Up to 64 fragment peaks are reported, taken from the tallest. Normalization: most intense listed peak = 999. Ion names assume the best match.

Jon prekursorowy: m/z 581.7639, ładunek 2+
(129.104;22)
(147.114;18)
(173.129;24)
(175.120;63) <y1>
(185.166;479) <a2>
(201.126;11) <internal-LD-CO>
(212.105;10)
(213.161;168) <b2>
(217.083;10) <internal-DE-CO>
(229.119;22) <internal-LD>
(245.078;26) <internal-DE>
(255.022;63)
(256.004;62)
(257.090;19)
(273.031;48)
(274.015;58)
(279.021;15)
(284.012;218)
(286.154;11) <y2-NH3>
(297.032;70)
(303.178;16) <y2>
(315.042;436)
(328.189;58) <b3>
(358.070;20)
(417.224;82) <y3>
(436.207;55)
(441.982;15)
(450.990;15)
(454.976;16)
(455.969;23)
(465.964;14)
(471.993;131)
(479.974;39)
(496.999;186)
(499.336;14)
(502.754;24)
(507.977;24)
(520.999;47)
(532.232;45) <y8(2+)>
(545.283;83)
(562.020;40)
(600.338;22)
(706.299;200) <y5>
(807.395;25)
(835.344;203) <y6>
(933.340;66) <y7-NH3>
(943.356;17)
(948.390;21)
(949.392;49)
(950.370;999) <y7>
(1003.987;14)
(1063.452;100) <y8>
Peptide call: VLDEC[Carbamidomethyl]Q[Deamidated]NQR - 95%
Modified residues: carbamidomethylation on C5 and deamidation on Q6; Molecular formula: C45H75N15O19S; Precursor mass error: +4.1 ppm; From protein: Protein eva-1 homolog C (EVA1C, P58658); Protein positions: 121-129; Observed mass: 1161.513 Da; Order not shown by the fragments: C5-Q6

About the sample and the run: Sample source (organism): Homo sapiens. Cleavage enzyme: trypsin. Fragment ions were generated by HCD.